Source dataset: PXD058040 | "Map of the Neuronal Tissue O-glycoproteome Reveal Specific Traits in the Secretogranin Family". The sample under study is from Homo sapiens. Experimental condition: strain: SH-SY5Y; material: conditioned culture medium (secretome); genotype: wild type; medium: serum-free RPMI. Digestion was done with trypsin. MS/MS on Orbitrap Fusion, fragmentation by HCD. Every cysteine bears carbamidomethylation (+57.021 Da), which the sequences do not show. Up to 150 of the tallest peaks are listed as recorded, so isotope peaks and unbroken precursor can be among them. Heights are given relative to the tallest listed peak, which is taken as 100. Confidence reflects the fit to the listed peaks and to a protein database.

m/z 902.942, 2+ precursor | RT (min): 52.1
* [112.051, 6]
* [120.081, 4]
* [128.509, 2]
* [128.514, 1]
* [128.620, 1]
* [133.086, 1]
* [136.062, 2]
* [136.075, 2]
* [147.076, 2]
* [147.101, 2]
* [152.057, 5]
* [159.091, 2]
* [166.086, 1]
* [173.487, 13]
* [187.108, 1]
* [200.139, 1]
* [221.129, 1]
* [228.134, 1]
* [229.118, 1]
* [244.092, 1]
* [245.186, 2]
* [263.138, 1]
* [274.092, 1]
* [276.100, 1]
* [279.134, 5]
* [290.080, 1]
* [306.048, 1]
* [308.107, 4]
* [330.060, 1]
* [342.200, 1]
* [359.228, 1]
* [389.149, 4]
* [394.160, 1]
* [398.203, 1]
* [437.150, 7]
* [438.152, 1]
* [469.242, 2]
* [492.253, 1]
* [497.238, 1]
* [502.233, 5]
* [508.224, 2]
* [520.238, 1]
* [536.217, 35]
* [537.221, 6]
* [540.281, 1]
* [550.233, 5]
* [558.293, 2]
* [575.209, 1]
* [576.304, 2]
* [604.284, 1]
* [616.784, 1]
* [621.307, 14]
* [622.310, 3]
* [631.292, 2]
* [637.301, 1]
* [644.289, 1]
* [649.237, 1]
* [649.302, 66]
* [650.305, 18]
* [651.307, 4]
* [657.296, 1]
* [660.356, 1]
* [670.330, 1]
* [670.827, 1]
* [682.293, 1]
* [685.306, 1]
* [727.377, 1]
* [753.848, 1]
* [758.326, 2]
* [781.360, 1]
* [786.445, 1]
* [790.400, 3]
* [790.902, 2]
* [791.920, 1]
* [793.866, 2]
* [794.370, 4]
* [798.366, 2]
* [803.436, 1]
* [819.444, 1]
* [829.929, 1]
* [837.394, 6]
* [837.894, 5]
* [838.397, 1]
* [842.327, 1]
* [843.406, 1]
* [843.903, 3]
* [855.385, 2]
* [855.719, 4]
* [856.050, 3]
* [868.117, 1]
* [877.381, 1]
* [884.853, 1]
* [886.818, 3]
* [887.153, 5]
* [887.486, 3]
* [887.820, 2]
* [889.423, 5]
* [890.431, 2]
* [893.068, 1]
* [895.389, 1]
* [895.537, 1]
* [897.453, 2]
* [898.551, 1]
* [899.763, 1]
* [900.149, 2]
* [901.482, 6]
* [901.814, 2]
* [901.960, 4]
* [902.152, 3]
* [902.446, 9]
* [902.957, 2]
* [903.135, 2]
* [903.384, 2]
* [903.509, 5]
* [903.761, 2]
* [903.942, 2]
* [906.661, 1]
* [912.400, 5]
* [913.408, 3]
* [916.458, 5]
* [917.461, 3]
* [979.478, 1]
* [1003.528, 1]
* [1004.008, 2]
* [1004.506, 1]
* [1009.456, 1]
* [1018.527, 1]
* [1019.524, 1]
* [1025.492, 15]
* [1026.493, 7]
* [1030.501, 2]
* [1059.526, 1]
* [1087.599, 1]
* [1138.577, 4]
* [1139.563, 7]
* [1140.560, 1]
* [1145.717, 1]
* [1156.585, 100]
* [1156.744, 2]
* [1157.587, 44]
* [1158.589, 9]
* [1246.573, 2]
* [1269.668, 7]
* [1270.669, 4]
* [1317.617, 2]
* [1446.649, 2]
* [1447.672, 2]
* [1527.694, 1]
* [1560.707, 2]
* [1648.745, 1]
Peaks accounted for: 245.186 [y2 +LL] | 359.228 [y3 +N] | 660.356 [y6 +TAE] | 889.423 [y8 +ND] | 1059.526 [y10 +GL] | 1156.585 [y11 +P] | 1269.668 [y12 +I] | 308.107 [b2 +FC] | 437.150 [b3 +E] | 536.217 [b4 +V] | 649.302 [b5 +I] | 916.458 [b8 +PGL] | 1030.501 [b9 +N] | 1246.573 [b11 +DT] | 1317.617 [b12 +A] | 1446.649 [b13 +E] | 1560.707 [b14 +N] | 342.200 [y3-NH3] | 1138.577 [y11-H2O] | 1139.563 [y11-NH3] | 631.292 [b5-H2O] | 508.224 [a4] | 621.307 [a5] | 200.139 [int(LN-CO)] | 228.134 [int(LN)] | 229.118 [int(EV)] | 244.092 [int(EN)] | 290.080 [int(CE)] | 389.149 [int(CEV)] | 497.238 [int(PGLND)] | 502.233 [int(CEVI)] | 120.081 [imm. F] | 438.152 [b3 isotope] | 537.221 [b4 isotope] | 622.310 [a5 isotope] | 650.305 [b5 isotope] | 651.307 [b5 2nd isotope] | 890.431 [y8 isotope] | 917.461 [b8 isotope] | 1140.560 [y11-NH3 isotope] | 1157.587 [y11 isotope] | 1158.589 [y11 2nd isotope] | 1270.669 [y12 isotope]
Best hit: FCEVIPGLNDTAENLL, 0.99
Share of listed intensity explained: 61%; From protein: Inositol-3-phosphate synthase 1 (ISYNA1, Q9NPH2); Residues: 234-249; Species: Homo sapiens; Neutral mass: 1803.869 Da; Peptide ends: one end was not made by the enzyme; Residues whose order the peaks leave open: F1-C2, G7-L8